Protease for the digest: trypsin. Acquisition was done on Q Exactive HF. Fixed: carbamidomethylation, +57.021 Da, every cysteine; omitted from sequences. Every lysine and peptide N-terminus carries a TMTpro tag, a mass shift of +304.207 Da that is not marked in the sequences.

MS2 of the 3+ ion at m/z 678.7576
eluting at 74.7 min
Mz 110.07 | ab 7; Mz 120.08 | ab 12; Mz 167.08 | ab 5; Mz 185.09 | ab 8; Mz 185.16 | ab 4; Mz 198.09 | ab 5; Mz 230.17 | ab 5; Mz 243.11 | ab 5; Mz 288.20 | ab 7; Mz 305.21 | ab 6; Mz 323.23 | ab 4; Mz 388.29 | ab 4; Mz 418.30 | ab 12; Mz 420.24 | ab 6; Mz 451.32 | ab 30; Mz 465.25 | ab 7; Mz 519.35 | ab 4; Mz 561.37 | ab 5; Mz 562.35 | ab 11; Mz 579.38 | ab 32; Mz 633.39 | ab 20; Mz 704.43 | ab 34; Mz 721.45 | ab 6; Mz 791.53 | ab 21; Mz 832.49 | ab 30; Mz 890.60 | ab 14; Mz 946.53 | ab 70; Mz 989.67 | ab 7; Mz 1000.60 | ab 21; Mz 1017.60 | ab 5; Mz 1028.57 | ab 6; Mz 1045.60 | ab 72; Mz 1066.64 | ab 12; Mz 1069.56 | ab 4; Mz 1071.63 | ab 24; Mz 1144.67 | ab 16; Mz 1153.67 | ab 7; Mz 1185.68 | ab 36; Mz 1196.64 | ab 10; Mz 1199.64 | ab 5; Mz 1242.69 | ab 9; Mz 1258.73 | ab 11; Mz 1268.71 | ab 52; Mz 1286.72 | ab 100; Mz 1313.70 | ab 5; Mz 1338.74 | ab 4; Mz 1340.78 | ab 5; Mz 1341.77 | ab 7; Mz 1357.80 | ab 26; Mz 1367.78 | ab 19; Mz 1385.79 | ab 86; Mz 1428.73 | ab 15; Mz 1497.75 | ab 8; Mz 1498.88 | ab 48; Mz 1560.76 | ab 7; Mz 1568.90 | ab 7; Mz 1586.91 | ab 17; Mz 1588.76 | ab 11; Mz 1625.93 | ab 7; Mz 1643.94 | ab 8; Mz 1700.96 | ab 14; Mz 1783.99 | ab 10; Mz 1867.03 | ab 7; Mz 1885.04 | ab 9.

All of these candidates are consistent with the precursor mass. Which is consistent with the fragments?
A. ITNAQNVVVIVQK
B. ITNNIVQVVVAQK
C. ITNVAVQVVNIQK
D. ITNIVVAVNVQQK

The answer is A, ITNAQNVVVIVQK. Count the b and y ions that match: 13 for A, 5 for B, 5 for C and 5 for D.

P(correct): 99%
Peak annotations: b7 1045.60, b6 946.53, b4 704.43, y2 579.38, y1 451.32, b5 832.49, y4 791.53, b3 633.39, b8 1144.67, y5 890.60, b1 418.30, y2-NH3 562.35, y6 989.67, intact tag 305.21, b7-NH3 1028.57, a7 1017.60, y2-H2O 561.37, b2 519.35